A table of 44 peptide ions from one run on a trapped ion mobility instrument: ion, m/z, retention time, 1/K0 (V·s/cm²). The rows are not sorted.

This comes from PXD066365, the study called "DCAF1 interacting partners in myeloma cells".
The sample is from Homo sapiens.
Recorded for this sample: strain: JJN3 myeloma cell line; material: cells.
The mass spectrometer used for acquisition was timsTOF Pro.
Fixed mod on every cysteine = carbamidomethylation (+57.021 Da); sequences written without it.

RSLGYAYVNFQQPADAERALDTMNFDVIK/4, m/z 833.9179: 100.7 min, 1/K0 1.040
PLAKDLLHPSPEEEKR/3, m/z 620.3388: 43.6 min, 1/K0 0.839
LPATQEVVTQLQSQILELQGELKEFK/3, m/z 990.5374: 114.5 min, 1/K0 1.150
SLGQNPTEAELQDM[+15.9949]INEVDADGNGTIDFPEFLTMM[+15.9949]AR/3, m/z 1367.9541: 116.9 min, 1/K0 1.245
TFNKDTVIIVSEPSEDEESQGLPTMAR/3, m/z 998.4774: 86.2 min, 1/K0 0.996
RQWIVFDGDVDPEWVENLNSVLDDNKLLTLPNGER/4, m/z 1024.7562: 112.9 min, 1/K0 0.949
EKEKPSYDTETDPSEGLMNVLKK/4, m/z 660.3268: 69.9 min, 1/K0 0.883
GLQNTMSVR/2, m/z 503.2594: 41.5 min, 1/K0 0.813
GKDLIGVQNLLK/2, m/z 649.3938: 74.0 min, 1/K0 0.923
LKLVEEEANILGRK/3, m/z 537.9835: 67.8 min, 1/K0 0.806
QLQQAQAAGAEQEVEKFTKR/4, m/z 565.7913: 66.0 min, 1/K0 0.804
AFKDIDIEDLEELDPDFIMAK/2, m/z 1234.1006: 109.3 min, 1/K0 1.280
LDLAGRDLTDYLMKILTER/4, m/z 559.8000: 112.0 min, 1/K0 0.839
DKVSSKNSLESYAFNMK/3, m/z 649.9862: 63.3 min, 1/K0 0.845
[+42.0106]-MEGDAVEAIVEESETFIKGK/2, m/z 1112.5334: 116.2 min, 1/K0 1.338
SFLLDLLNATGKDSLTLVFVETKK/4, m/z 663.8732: 113.5 min, 1/K0 0.930
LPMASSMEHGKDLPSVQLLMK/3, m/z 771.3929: 86.3 min, 1/K0 0.968
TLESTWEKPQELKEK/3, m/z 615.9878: 50.8 min, 1/K0 0.851
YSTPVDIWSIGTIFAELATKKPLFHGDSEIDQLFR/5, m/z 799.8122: 117.2 min, 1/K0 0.997
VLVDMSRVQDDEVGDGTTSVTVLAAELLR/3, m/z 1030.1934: 109.9 min, 1/K0 1.259
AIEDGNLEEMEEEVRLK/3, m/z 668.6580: 86.5 min, 1/K0 0.898
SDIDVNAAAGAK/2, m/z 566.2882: 41.4 min, 1/K0 0.852
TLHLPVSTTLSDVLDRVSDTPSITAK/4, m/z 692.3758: 100.8 min, 1/K0 0.949
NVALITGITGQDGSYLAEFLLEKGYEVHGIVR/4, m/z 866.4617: 110.3 min, 1/K0 1.071
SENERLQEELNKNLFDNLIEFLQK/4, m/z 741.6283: 110.9 min, 1/K0 0.911
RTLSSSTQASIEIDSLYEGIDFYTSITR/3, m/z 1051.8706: 118.2 min, 1/K0 1.092
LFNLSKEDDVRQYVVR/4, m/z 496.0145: 75.8 min, 1/K0 0.806
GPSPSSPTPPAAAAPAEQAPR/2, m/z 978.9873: 51.3 min, 1/K0 1.122
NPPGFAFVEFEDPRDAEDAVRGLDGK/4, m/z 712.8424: 98.6 min, 1/K0 0.944
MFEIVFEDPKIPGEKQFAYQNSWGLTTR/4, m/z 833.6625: 102.2 min, 1/K0 0.904
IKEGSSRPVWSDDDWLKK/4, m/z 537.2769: 61.3 min, 1/K0 0.821
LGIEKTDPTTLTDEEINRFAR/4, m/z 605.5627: 83.9 min, 1/K0 0.841
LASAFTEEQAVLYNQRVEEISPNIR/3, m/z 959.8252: 92.4 min, 1/K0 1.004
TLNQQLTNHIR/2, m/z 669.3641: 43.4 min, 1/K0 0.943
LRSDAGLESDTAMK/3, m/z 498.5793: 42.0 min, 1/K0 0.733
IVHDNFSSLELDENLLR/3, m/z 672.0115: 91.7 min, 1/K0 0.874
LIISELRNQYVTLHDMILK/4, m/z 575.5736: 99.2 min, 1/K0 0.854
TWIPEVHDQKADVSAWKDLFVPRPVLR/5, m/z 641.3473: 96.2 min, 1/K0 0.926
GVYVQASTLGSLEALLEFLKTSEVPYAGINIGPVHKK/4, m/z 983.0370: 114.4 min, 1/K0 1.178
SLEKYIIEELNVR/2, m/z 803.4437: 93.7 min, 1/K0 1.058
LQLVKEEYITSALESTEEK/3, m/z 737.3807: 89.2 min, 1/K0 0.929
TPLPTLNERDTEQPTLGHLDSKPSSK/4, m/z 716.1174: 63.2 min, 1/K0 0.926
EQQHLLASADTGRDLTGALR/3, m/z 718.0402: 65.4 min, 1/K0 0.963
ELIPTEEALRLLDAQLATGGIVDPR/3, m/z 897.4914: 111.4 min, 1/K0 1.001